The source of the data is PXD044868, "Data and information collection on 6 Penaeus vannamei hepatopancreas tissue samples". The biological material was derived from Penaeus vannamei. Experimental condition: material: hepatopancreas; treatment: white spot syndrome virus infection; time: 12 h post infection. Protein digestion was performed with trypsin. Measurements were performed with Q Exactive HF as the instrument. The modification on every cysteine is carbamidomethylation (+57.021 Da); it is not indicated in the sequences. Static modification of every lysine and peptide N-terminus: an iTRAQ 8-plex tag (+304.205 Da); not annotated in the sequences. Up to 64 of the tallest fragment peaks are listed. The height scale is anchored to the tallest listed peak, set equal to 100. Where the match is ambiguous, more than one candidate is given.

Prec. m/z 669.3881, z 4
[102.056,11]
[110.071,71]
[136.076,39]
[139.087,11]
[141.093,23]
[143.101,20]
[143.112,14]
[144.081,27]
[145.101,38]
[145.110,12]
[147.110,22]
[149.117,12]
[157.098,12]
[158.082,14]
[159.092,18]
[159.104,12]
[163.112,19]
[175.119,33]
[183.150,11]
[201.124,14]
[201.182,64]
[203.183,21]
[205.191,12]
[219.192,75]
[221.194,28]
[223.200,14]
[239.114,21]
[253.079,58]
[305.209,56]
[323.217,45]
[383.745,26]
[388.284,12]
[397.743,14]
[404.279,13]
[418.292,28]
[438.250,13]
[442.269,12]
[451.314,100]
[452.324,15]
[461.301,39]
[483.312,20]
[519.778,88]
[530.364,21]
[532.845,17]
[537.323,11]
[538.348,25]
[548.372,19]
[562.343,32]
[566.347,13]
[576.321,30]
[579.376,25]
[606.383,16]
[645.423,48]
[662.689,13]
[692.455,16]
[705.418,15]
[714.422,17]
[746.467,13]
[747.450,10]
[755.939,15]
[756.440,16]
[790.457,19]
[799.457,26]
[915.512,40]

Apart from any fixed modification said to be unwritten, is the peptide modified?
No, none.

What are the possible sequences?
KVEVFESTSVDVTPKP
Certainty: 0.99

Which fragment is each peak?
  102.06 Imm-E
  323.22 y3^2
  483.31 b3^2
  530.36 y2-H2O
  532.85 b4^2
  548.37 y2
  606.38 b5^2
  645.42 y3
  705.42 b7-H2O^2
  714.42 b7^2
  746.47 y4
  755.94 b8-H2O^2
  756.44 b8-NH3^2
  799.46 b9-H2O^2
  915.51 b11^2

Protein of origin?
Putative titin isoform X4 (C7M84_016131, A0A423SNU7), residues 2081 to 2096.

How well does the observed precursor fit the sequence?
Compared with the calculated m/z (669.3912), the error amounts to -4.6 ppm.

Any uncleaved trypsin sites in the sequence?
1 missed, following K1.

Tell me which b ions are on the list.
b3, b4, b5, b7 and b11.